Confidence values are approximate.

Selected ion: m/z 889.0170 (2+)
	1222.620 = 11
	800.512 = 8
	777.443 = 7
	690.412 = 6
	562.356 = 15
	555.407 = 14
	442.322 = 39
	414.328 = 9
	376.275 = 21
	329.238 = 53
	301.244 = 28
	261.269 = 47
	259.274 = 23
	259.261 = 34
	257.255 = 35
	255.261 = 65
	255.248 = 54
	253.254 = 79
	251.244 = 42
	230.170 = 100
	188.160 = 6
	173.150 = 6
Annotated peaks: {"y1 +K(tmt)": 376.28, "y2 +W": 562.36, "y3 +Q": 690.41, "y4 +S": 777.44, "y9": 1222.62, "b1 +(tmt)-V": 329.24, "b2 +I": 442.32, "b3 +I": 555.41, "b6 +TGS": 800.51, "a1": 301.24, "a2": 414.33, "tag ion": 230.17}
Candidate sequences:
1. (tmt)-VIITGSAESQWK(tmt), 99%
Modified residues: a TMT 6/10/11-plex tag on the N-terminus and a TMT 6/10/11-plex tag on K12; Molecular formula: C75[13C]8H135N17[15N]2O23; Intensity explained: 44%; Bonds covered: 8 of 11; From protein: Insulin-like growth factor 2 mRNA-binding protein 1 (MGAL_10B074132, A0A8B6DGX5); Residues: 482-493; Observed mass: 1776.019 Da

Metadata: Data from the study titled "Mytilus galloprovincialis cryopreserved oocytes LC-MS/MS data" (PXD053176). Species sampled: Mytilus galloprovincialis. Experimental condition: material: oocytes; multiplexed conditions: seawater control, DMSO 1.5 M, ethylene glycol 1.5 M, each cryoprotectant with flash freezing or monitored slow freezing; fraction: 6. Proteins were subjected to digestion with trypsin. Instrument = LTQ Orbitrap Elite.